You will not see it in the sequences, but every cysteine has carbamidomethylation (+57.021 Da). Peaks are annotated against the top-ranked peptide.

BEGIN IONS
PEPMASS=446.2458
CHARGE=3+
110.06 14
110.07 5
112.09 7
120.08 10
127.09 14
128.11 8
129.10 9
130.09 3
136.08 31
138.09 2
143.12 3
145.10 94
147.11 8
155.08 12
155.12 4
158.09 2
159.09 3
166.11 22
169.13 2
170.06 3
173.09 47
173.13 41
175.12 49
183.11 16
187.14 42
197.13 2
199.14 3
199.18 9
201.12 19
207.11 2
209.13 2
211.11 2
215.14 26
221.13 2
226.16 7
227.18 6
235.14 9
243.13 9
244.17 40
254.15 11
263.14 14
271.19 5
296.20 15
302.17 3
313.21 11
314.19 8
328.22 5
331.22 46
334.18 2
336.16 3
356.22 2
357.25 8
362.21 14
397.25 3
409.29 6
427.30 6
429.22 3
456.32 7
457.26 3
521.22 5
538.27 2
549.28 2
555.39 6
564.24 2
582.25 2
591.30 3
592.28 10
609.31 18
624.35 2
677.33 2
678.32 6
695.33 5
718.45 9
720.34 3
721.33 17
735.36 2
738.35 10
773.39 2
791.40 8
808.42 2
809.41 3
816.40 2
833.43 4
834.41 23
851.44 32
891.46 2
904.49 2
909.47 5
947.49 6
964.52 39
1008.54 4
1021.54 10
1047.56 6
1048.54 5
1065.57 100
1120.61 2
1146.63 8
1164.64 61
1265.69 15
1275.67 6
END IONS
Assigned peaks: 175.12 = y1 +R | 331.22 = y2 +R | 166.11 = y2^2 | 609.31 = y4 +YD | 738.35 = y5 +E | 851.44 = y6 +L | 964.52 = y7 +L | 1065.57 = y8 +T | 1164.64 = y9 +V | 1265.69 = y10 +T | 173.09 = b2 +AT | 158.09 = y1-NH3 | 313.21 = y2-H2O | 314.19 = y2-NH3 | 429.22 = y3-NH3 | 591.30 = y4-H2O | 592.28 = y4-NH3 | 720.34 = y5-H2O | 721.33 = y5-NH3 | 833.43 = y6-H2O | 834.41 = y6-NH3 | 947.49 = y7-NH3 | 1047.56 = y8-H2O | 1048.54 = y8-NH3 | 1146.63 = y9-H2O | 624.35 = y10-H2O^2 | 155.08 = b2-H2O | 254.15 = b3-H2O | 145.10 = a2 | 244.17 = a3 | 173.13 = internal TV-CO | 183.11 = internal TV-H2O | 187.14 = internal TL-CO | 197.13 = internal TL-H2O | 199.18 = internal LL-CO | 201.12 = internal TV | 215.14 = internal TL | 227.18 = internal LL | 243.13 = internal LE | 302.17 = internal TVT | 328.22 = internal TLL | 356.22 = internal LLE | 457.26 = internal TLLE | 521.22 = internal LEYD | 564.24 = internal EYDR | 112.09 = Imm-R-NH3 | 136.08 = Imm-Y
What it could be: {"ATVTLLEYDRR": "99%"}
Modified residues: none | Theoretical neutral mass: 1335.7147 Da | Explained intensity: 77% | Bond coverage: 9 of 10 | Observed mass: 1335.716 Da | Order not fixed by the main ion series: Y8-D9

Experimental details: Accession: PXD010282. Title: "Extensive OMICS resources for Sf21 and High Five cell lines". Species listed for the study: Spodoptera frugiperda and Trichoplusia ni. Conditions of this sample: strain: Sf21; material: cells; extract: tryptic peptides, high pH reversed-phase prefractionated; method: MaxQuant Andromeda peak list, HCD FTMS. Proteins were subjected to digestion with trypsin. Where isotope peaks gave a fragment's charge, it was converted to its singly charged m/z.